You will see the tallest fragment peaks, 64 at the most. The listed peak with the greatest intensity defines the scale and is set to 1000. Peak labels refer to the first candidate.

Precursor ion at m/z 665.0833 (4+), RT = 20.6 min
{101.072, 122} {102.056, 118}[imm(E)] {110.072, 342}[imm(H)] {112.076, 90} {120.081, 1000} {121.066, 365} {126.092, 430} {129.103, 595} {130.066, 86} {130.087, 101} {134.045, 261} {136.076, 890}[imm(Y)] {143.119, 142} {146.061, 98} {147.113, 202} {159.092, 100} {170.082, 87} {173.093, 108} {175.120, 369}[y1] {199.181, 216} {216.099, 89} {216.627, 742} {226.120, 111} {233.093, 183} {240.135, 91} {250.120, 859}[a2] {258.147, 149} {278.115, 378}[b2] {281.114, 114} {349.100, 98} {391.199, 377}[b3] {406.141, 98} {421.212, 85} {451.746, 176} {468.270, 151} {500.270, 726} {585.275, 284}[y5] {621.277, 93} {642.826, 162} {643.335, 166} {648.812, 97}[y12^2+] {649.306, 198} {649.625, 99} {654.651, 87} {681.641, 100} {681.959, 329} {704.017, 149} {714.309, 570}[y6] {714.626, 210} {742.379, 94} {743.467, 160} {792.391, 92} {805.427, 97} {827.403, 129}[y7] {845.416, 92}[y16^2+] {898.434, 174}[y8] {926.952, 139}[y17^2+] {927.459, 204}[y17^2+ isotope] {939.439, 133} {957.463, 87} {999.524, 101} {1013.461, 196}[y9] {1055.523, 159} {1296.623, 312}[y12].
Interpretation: NYLISK(+86.00)YAGHKPSVDAIESAHDR
Reliability: fairly confident, 95%
PTMs: malonylation on K6
Chemical formula: C116H177N33O39
Theoretical neutral mass: 2656.2881 Da
Precursor error: +6.0 ppm
Explained intensity: 37%
Cleavages seen: 11 of 22
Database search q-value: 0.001
Precursor neutral mass: 2656.304 Da
Order not shown by the fragments: N1-Y2, I4-K6, A8-K11, P12-V14, S19-D22

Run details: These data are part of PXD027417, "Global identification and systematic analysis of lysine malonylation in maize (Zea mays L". The sample originates from Zea mays. Sample conditions: strain: Qingnong-11; material: young leaves; time: four-leaf stage; setting: greenhouse, 25 °C; extract: anti-malonyllysine antibody enrichment of tryptic peptides. The enzyme used for digestion was trypsin. The peptide ions were fragmented by HCD; the mass spectrometer was Q Exactive Plus.